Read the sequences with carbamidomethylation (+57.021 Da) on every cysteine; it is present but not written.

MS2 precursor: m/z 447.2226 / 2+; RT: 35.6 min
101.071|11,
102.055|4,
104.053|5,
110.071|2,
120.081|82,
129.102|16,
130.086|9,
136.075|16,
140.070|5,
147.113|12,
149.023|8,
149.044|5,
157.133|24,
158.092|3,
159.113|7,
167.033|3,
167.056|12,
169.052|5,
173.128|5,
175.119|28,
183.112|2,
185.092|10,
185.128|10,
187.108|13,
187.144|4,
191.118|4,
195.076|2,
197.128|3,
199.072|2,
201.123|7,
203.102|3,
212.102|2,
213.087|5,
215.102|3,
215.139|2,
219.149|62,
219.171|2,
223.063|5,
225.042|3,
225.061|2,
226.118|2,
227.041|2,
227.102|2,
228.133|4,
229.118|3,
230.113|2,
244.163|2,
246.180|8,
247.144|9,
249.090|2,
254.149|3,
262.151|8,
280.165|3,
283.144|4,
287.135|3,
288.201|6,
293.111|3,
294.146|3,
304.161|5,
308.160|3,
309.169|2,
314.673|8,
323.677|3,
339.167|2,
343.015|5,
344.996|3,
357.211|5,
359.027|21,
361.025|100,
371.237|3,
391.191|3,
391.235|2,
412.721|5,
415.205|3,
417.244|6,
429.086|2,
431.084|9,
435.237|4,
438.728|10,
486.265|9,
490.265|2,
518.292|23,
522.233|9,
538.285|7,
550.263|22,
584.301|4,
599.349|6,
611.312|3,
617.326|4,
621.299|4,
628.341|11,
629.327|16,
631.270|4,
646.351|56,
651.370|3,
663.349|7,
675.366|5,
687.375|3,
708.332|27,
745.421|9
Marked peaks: y1 at 175.119; y2 at 288.201; y3 at 435.237; y4 at 550.263; y5 at 663.349; y1-NH3 at 158.092; y3-CH4SO at 371.237; y4-CH4SO at 486.265; y5-CH4SO at 599.349; b2-H2O at 213.087; a1 at 102.055; a2 at 203.102; immonium M at 104.053
Putative peptide: ETLDM(+15.99)LR
How sure: 80%
Could also be: ETIDM(+15.99)LR 10%
The I/L forms fit the peaks equally well.
Measured neutral mass: 892.431 Da

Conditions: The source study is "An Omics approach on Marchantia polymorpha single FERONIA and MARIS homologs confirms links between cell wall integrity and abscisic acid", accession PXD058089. The sample under study is from Marchantia polymorpha. The sample: run type: fraction series; material: thallus with rhizoids; pooled conditions: Tak-1, Tak-2, Mpfer-1, Mpmri-1; extract: strong cation exchange fractionation; fraction: SCX fraction 5. Digestion of the proteins employed trypsin. Recorded with HCD fragmentation (instrument: Q Exactive Plus).